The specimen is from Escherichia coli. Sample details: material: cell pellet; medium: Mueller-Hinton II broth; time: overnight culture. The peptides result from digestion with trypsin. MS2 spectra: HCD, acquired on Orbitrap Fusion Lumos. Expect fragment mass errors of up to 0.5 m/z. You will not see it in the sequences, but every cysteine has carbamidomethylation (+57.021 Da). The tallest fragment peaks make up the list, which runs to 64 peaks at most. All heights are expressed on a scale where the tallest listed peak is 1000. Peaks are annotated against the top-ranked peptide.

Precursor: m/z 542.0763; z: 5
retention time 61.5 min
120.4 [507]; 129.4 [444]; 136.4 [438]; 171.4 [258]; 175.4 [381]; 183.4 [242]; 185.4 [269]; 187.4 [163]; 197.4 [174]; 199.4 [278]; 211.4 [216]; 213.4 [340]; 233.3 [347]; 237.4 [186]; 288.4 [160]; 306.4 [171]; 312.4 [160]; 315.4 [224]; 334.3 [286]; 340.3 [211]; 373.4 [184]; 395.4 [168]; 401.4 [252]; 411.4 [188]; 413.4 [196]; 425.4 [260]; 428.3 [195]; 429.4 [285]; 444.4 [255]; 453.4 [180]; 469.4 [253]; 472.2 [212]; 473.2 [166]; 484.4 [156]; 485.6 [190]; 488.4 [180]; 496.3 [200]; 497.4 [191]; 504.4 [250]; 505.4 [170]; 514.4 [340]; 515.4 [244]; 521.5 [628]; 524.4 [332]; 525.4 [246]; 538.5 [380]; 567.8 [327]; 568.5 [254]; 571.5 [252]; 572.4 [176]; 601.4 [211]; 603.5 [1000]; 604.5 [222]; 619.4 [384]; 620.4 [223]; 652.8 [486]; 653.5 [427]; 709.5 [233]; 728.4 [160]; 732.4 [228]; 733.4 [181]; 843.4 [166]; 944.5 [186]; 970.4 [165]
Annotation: y1 +R at 175.4, y2 +L at 288.4, y3 +L at 401.4, y4 +H at 538.5, y5 +W(kyn) at 728.4, y6 +D at 843.4, y7 +T at 944.5, y8++ +P at 521.5, b4 at 484.4, b9++ at 567.8, b10++ +A at 603.5, b11++ +V at 652.8, b12++ +I at 709.5, F immonium at 120.4
Peptide candidates:
1. M(ox)AHQHDRLEAVIFTPTDW(kyn)HLLR - fairly high, 90%
Molecular formula: C120H184N36O34S | Calculated monoisotopic mass: 2705.3496 Da | Precursor error: -1.7 ppm | Cleavages seen: 13 of 21 | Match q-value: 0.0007 | Precursor neutral mass: 2705.345 Da